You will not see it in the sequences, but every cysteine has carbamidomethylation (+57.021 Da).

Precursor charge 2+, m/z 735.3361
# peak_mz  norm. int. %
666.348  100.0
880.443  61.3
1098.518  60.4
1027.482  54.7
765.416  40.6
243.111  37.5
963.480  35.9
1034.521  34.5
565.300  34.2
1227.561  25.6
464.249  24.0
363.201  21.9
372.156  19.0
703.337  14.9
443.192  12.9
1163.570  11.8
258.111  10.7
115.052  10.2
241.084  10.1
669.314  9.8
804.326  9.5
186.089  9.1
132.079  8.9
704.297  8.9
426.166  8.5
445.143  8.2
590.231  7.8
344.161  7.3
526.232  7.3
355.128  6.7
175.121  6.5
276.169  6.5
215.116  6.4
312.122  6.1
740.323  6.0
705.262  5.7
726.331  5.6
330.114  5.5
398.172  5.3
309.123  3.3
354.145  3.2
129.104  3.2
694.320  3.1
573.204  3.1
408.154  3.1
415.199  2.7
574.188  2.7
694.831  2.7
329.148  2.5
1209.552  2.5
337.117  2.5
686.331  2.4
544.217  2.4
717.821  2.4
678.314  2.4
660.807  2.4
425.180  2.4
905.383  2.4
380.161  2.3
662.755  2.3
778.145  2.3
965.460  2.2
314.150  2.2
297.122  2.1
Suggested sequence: GGQEAM(+15.99)DVTTTSTR [99%]
PTMs: oxidation on M6 | Calculated mass: 1468.6464 Da | From protein: Eukaryotic translation initiation factor 3 subunit I (EIF3I, Q13347) | Position in protein: 248-261 | Species: Homo sapiens | Neutral mass: 1468.658 Da
Peak labels: 115.052 -> b2; 175.121 -> y1; 186.089 -> int(GQ); 215.116 -> a3; 243.111 -> b3; 258.111 -> int(QE); 276.169 -> y2; 329.148 -> int(QEA); 344.161 -> a4; 354.145 -> b4-H2O; 355.128 -> b4-NH3; 363.201 -> y3; 372.156 -> b4; 415.199 -> a5; 425.180 -> b5-H2O; 426.166 -> b5-NH3; 443.192 -> b5; 464.249 -> y4; 526.232 -> b6-CH4SO; 565.300 -> y5; 573.204 -> b6-NH3; 590.231 -> b6; 666.348 -> y6; 669.314 -> y12-H2O++; 678.314 -> y12++; 703.337 -> p-CH4SO++; 705.262 -> b7; 726.331 -> p-H2O++; 740.323 -> b8-CH4SO; 765.416 -> y7; 804.326 -> b8; 880.443 -> y8; 905.383 -> b9; 963.480 -> y9-CH4SO; 1027.482 -> y9; 1034.521 -> y10-CH4SO; 1098.518 -> y10; 1163.570 -> y11-CH4SO; 1209.552 -> y11-H2O; 1227.561 -> y11

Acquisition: Source species: Homo sapiens. Frag. method: HCD.